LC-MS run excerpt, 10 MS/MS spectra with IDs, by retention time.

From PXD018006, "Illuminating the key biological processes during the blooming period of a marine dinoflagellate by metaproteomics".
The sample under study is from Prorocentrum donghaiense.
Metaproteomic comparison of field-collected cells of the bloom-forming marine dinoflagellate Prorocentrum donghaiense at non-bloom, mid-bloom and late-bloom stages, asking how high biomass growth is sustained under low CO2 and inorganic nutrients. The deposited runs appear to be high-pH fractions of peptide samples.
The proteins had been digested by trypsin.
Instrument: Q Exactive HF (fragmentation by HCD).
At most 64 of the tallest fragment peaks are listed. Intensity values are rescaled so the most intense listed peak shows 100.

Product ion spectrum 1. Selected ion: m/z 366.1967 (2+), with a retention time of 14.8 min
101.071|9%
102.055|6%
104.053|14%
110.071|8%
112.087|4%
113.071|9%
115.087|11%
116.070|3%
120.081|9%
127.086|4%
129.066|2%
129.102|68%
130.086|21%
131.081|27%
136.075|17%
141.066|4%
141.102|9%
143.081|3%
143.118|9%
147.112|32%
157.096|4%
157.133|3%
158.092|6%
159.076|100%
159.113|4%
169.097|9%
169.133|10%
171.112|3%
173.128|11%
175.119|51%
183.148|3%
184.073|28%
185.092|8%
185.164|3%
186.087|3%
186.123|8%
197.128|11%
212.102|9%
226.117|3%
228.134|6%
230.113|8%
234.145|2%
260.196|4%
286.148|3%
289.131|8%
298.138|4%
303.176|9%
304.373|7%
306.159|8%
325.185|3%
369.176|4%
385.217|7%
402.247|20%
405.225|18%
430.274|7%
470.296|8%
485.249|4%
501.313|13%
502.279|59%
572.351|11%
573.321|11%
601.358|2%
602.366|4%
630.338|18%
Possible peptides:
  TGAPVMR (99%)
Elemental formula: C30H54N10O9S | Calculated monoisotopic mass: 730.3796 Da | Precursor error: -1.0 ppm
What each peak is:
b2+ 159.076
y4+ 502.279
y1+ 175.119
a2+ 131.081
y6+ 630.338
y3+ 405.225
imm. M 104.053
y5+ 573.321
PV internal 197.128
PV-CO internal 169.133
AP internal 169.097
AP-CO internal 141.102
GA-CO internal 101.071
b3-H2O+ 212.102
y2+ 306.159
b3+ 230.113
y2-NH3+ 289.131
y1-NH3+ 158.092
imm. R-NH3 112.087
y4-NH3+ 485.249
b2-H2O+ 141.066
GAPV internal 325.185
GAP internal 226.117
GA internal 129.066

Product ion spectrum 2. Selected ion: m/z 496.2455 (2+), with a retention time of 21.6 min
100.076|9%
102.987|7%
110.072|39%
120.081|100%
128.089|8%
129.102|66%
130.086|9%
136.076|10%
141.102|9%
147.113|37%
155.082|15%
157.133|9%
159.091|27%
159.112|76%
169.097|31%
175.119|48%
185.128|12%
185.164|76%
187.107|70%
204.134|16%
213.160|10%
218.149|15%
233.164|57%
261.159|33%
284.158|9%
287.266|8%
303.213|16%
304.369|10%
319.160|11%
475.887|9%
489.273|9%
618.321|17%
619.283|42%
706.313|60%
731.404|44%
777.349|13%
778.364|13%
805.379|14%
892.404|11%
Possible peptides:
  VSVSGGWDGK (99%)
Elemental formula: C43H66N12O15 | Calculated monoisotopic mass: 990.4771 Da | Precursor error: -0.6 ppm
What each peak is:
a2+ 159.112
b2+ 187.107
y1-H2O+ 129.102
y7+ 706.313
y6+ 619.283
y1+ 147.113
b2-H2O+ 169.097
imm. W 159.091
y2+ 204.134
y8+ 805.379
y9+ 892.404
y3+ 319.160
y1-NH3+ 130.086

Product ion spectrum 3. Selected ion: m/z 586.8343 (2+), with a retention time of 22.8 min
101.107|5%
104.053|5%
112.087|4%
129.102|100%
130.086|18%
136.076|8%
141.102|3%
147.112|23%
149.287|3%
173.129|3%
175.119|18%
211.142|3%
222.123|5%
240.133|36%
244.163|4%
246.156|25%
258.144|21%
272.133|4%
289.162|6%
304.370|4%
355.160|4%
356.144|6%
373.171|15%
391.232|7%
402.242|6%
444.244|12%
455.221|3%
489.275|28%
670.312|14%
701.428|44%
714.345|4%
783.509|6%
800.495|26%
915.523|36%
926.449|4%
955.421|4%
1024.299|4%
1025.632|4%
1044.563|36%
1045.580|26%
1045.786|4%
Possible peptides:
  KEDVIVSIGGR (99%)
Elemental formula: C50H89N15O17 | Calculated monoisotopic mass: 1171.6561 Da | Precursor error: -1.7 ppm
What each peak is:
y7+ 701.428
b2-H2O+ 240.133
y9+ 915.523
y10+ 1044.563
y5+ 489.275
y8+ 800.495
b2+ 258.144
y1+ 175.119
b3+ 373.171
y3+ 289.162
y4+ 402.242
b3-NH3+ 356.144
a1+ 101.107
y3-NH3+ 272.133
imm. R-NH3 112.087
b3-H2O+ 355.160

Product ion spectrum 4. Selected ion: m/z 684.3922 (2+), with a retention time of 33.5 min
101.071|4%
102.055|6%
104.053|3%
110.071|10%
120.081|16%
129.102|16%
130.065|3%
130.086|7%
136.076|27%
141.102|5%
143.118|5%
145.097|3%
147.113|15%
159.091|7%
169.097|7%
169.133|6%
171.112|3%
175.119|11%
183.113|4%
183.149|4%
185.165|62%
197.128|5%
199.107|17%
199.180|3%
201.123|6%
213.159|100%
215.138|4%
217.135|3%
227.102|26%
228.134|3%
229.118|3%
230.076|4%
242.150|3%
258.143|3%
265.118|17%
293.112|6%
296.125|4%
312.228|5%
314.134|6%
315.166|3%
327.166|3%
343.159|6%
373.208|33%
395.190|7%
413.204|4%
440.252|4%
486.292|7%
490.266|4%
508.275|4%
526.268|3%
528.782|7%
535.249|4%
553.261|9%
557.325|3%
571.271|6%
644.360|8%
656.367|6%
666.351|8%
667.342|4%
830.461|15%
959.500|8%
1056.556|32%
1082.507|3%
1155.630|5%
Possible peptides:
  LVVPESVSALPEK (99%)
Elemental formula: C62H106N14O20 | Calculated monoisotopic mass: 1366.7708 Da | Precursor error: -0.7 ppm
What each peak is:
b2+ 213.159
a2+ 185.165
y3+ 373.208
y10+ 1056.556
PE internal 227.102
PE-CO internal 199.107
y1-H2O+ 129.102
y1+ 147.113
y8+ 830.461
y6+ 644.360
y9+ 959.500
y10++ 528.782
y1-NH3+ 130.086
y4+ 486.292
imm. E 102.055
PES internal 314.134
VP-CO internal 169.133
PESVSA internal 571.271
b3+ 312.228
VP internal 197.128
y11+ 1155.630
VPES internal 413.204
PES-H2O internal 296.125
y2-H2O+ 258.143
y5+ 557.325

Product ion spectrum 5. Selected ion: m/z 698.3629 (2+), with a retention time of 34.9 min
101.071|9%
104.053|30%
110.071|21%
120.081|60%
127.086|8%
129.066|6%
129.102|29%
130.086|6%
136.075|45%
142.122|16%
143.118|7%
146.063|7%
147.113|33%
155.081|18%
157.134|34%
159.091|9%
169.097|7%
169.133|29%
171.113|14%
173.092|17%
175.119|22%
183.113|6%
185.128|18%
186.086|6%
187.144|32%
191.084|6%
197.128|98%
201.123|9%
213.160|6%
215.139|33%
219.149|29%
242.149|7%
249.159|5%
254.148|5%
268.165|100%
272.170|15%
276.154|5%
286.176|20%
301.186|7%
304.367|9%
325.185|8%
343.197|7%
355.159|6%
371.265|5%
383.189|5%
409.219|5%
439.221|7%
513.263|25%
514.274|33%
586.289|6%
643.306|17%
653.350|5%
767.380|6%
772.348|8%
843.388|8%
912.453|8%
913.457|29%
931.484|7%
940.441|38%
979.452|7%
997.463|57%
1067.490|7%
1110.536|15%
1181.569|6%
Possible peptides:
  LTALGPAEGFYEK (99%)
Elemental formula: C65H98N14O20 | Calculated monoisotopic mass: 1394.7082 Da | Precursor error: +2.2 ppm
What each peak is:
b3-H2O+ 268.165
b2-H2O+ 197.128
imm. F 120.081
y9+ 997.463
imm. Y 136.075
y8+ 940.441
AL-CO internal 157.134
y1+ 147.113
b2+ 215.139
a2+ 187.144
y1-H2O+ 129.102
b3+ 286.176
GP internal 155.081
AL internal 185.128
TA internal 173.092
y5+ 643.306
y10+ 1110.536
LG internal 171.113
y6+ 772.348
y7+ 843.388
GP-CO internal 127.086
ALG internal 242.149
LG-CO internal 143.118
y3+ 439.221
TALG internal 343.197
PA internal 169.097
y9-H2O+ 979.452
y1-NH3+ 130.086
y4+ 586.289
GPAE internal 355.159
y11+ 1181.569
y2+ 276.154

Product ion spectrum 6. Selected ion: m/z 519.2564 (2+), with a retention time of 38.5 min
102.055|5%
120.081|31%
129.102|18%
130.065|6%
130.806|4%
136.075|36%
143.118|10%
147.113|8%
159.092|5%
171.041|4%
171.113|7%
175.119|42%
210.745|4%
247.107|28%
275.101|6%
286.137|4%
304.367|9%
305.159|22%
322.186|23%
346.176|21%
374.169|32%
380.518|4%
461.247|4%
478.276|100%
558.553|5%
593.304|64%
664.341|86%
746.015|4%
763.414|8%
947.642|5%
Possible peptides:
  [-17.0265]-QYVADGVFR (99%)
Elemental formula: C48H68N12O14 | Calculated monoisotopic mass: 1036.4978 Da | Precursor error: +0.4 ppm
What each peak is:
y4+ 478.276
y6+ 664.341
y5+ 593.304
y1+ 175.119
imm. Y 136.075
b3+ 374.169
imm. F 120.081
a2+ 247.107
y2+ 322.186
y2-NH3+ 305.159
a3+ 346.176
VA-CO internal 143.118
y7+ 763.414
VA internal 171.113
b2+ 275.101
y4-NH3+ 461.247
VAD internal 286.137

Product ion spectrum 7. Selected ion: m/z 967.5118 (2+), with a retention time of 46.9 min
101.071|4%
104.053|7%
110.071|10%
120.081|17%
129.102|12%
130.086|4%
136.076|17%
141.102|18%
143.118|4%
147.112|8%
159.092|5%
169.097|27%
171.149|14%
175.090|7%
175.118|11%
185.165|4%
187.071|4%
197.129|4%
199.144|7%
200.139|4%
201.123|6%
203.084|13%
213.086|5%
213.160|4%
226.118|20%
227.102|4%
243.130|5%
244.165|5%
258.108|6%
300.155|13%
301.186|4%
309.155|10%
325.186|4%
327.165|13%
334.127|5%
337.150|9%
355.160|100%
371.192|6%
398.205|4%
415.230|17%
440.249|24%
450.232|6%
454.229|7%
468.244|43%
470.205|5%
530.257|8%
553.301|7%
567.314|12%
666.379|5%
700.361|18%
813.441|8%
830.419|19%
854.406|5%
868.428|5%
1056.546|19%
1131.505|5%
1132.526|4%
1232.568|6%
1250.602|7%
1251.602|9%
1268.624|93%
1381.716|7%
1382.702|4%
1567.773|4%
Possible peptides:
  VVPADAIPDGWLGLDNGPK (90%)
Elemental formula: C88H136N22O27 | Calculated monoisotopic mass: 1932.9945 Da | Precursor error: +7.5 ppm
What each peak is:
PADA internal 355.160
y12+ 1268.624
PADAI internal 468.244
y10+ 1056.546
y7+ 700.361
y4+ 415.230
a2+ 171.149
DAI internal 300.155
y1-H2O+ 129.102
y12-NH3+ 1251.602
y8+ 813.441
y5+ 530.257
y1+ 147.112
y12-H2O+ 1250.602
y13+ 1381.716
b2+ 199.144
b6+ 553.301
ADAI internal 371.192
ADA internal 258.108
imm. W 159.092
y17++ 868.428
b7+ 666.379
y2+ 244.165
y3+ 301.186
y15+ 1567.773
y1-NH3+ 130.086
y4-NH3+ 398.205

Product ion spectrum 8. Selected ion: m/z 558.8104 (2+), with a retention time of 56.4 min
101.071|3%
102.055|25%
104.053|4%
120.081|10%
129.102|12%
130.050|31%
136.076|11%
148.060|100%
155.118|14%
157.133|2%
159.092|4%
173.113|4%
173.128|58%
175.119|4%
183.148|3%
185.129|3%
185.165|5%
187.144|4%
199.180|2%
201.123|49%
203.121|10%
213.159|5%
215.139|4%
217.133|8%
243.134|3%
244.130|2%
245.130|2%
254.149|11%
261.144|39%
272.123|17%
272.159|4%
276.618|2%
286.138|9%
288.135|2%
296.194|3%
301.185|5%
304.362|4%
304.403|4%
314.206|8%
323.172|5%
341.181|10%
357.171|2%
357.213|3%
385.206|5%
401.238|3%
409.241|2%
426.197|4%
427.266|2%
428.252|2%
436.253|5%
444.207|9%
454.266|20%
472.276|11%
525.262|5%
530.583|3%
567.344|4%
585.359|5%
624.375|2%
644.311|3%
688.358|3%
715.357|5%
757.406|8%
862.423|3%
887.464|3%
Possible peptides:
  SLLSALGDVLE (99%)
Elemental formula: C49H85N11O18 | Calculated monoisotopic mass: 1115.6074 Da | Precursor error: -1.0 ppm
What each peak is:
y1+ 148.060
a2+ 173.128
b2+ 201.123
y2+ 261.144
y1-H2O+ 130.050
imm. E 102.055
b5-H2O+ 454.266
GDV internal 272.123
b5+ 472.276
LSA-H2O internal 254.149
LGD internal 286.138
b3+ 314.206
b8+ 757.406
VL internal 213.159
VL-CO internal 185.165
LGDV internal 385.206
b6+ 585.359
b6-H2O+ 567.344
LSA internal 272.159
b3-H2O+ 296.194
y2-H2O+ 243.134
b4+ 401.238
AL internal 185.129
b7-H2O+ 624.375
AL-CO internal 157.133

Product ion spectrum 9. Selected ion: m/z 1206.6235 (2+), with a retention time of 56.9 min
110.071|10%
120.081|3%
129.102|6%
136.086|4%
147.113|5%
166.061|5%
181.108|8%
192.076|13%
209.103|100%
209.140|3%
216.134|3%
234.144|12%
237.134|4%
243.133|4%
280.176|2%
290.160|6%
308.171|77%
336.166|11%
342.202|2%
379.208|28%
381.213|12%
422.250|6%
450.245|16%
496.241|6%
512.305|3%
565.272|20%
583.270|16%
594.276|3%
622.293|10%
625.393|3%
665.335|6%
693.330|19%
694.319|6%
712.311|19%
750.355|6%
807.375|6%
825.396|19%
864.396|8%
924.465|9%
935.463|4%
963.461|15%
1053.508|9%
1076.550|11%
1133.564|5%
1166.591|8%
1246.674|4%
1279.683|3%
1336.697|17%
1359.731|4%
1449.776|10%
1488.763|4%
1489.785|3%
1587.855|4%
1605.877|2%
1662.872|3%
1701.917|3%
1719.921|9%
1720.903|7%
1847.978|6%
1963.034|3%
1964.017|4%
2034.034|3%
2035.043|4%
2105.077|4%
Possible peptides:
  AHVAADGAGGGVIGLLEVIESDFSK (99%)
Elemental formula: C106H170N28O36 | Calculated monoisotopic mass: 2411.2333 Da | Precursor error: -0.3 ppm
What each peak is:
b2+ 209.103
b3+ 308.171
b4+ 379.208
b6+ 565.272
y7+ 825.396
y6+ 712.311
b8+ 693.330
y12+ 1336.697
b5+ 450.245
y5+ 583.270
b12+ 963.461
y3+ 381.213
y2+ 234.144
b13+ 1076.550
y13+ 1449.776
imm. H 110.071
b7+ 622.293
y8+ 924.465
y9+ 1053.508
y17+ 1719.921
b11+ 864.396
a2+ 181.108
y10+ 1166.591
b9+ 750.355
b10+ 807.375
y19+ 1847.978
y4+ 496.241
a5+ 422.250
y1-H2O+ 129.102
b3-H2O+ 290.160
a8+ 665.335
b14+ 1133.564
y1+ 147.113
b17+ 1488.763
a12+ 935.463
y22+ 2105.077
LE internal 243.133
b16+ 1359.731
b18+ 1587.855
y21+ isotope 2035.043
HV internal 237.134
y16+ 1662.872
y11+ 1279.683
y17-H2O+ 1701.917
imm. F 120.081
HV-CO internal 209.140
y2-H2O+ 216.134
y21+ 2034.034
a3+ 280.176
LEV internal 342.202
y15+ 1605.877

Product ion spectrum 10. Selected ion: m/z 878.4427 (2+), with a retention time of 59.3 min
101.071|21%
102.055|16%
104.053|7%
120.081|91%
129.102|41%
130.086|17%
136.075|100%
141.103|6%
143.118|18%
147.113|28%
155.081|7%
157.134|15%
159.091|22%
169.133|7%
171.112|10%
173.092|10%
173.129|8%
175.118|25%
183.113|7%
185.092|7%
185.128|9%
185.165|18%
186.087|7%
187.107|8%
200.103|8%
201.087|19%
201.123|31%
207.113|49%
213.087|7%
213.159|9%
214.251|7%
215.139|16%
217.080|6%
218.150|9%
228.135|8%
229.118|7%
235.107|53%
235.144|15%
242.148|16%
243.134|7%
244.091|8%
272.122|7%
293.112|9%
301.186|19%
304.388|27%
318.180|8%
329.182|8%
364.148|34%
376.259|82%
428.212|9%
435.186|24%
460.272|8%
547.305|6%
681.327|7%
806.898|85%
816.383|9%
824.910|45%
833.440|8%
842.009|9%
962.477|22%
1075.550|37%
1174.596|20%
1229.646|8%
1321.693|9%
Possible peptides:
  AYEAFVIETNASIEAK (99%)
Elemental formula: C79H122N18O27 | Calculated monoisotopic mass: 1754.8727 Da | Precursor error: -1.0 ppm
What each peak is:
imm. Y 136.075
imm. F 120.081
b2+ 235.107
a2+ 207.113
y1-H2O+ 129.102
y10+ 1075.550
b3+ 364.148
y2-NH3+ 201.123
y1+ 147.113
b4+ 435.186
y9+ 962.477
EA internal 201.087
VI-CO internal 185.165
y1-NH3+ 130.086
imm. E 102.055
IE-CO internal 215.139
EA-CO internal 173.092
VI internal 213.159
y2+ 218.150
YE internal 293.112
y12+ 1321.693
AFV internal 318.180
y3-H2O+ 329.182
y8+ 833.440
y4+ 460.272
NA internal 186.087
b6+ 681.327
IE internal 243.134
y5+ 547.305